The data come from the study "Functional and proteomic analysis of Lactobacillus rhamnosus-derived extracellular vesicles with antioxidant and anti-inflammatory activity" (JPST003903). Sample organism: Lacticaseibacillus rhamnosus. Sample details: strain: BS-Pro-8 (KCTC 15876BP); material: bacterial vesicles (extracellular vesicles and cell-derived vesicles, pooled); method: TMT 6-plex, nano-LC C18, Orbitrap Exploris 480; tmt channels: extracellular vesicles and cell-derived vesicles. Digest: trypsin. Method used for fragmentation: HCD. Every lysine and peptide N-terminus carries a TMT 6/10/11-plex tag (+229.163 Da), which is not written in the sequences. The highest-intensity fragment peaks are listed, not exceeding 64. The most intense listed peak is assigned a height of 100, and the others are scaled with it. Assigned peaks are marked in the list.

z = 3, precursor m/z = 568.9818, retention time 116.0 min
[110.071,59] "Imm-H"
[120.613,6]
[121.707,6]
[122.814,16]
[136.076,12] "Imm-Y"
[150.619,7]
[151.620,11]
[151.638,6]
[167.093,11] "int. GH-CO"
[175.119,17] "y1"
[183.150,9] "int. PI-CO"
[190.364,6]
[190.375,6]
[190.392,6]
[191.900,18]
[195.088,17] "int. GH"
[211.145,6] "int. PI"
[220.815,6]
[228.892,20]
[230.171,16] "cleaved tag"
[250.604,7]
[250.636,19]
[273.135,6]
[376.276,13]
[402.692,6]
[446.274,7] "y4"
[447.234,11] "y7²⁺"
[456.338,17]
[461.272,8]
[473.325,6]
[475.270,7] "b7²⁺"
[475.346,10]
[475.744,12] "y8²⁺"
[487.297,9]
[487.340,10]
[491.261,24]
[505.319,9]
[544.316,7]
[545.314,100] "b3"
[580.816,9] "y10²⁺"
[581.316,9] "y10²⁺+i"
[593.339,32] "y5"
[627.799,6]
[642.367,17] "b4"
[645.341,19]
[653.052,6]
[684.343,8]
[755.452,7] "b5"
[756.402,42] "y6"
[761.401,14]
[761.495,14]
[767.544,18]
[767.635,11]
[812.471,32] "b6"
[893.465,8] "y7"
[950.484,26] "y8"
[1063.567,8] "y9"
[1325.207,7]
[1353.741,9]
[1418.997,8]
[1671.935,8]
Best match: LSDPIGHYFTGIR
Assignment confidence: high
Modifications: only the fixed ones
Chemical formula: C76[13C]4H122N19[15N]O21
Theoretical neutral mass: 1703.9198 Da
Bond coverage: 8 of 12